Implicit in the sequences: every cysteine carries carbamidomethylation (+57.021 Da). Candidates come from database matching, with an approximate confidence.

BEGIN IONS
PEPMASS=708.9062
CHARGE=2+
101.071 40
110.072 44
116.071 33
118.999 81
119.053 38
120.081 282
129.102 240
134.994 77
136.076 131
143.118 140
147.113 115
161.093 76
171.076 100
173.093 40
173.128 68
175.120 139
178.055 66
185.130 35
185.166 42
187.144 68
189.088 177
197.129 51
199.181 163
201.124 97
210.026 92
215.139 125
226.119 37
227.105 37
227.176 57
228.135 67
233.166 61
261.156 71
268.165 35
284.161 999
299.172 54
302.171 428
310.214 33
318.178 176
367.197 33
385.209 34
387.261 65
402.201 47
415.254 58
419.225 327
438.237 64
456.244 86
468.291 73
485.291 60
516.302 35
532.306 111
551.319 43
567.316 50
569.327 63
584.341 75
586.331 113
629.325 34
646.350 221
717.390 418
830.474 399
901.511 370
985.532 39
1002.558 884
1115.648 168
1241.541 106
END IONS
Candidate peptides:
1) TSLITALANITGNK | 0.99
Monoisotopic mass: 1415.7984 Da | Protein: Midasin (MDN1, Q12019) | Protein positions: 1754-1767 | Species: Saccharomyces cerevisiae | Stretches of unproven order: T1-S2
Interpreted peaks: y1-H2O (129.10) | y1 (147.11) | a2 (161.09) | b2-H2O (171.08) | internal TA (173.09) | internal SL-CO (173.13) | internal AL (185.13) | internal IT-CO (187.14) | b2 (189.09) | internal IT-H2O (197.13) | internal LI-CO (199.18) | internal SL (201.12) | internal IT (215.14) | internal LI (227.18) | internal NI (228.14) | y2 (261.16) | b3-H2O (284.16) | internal LAN (299.17) | b3 (302.17) | y3 (318.18) | a4 (387.26) | y4-NH3 (402.20) | b4 (415.25) | y4 (419.23) | b5 (516.30) | y5 (532.31) | b6-H2O (569.33) | y6-NH3 (629.33) | y6 (646.35) | y7 (717.39) | y8 (830.47) | y9 (901.51) | y10-NH3 (985.53) | y10 (1002.56) | y11 (1115.65)

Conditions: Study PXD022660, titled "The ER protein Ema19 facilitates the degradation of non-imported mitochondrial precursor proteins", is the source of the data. The study's record names Chlamydomonas reinhardtii and Saccharomyces cerevisiae. Sample details: material: cell lysate; medium: full medium with 2% glucose; extract: GFP-Trap co-immunoprecipitation, on-bead tryptic digest. Peptides were generated by digestion with trypsin. Instrument = Q Exactive HF. The software merged each recognised isotope cluster into one peak at charge 1.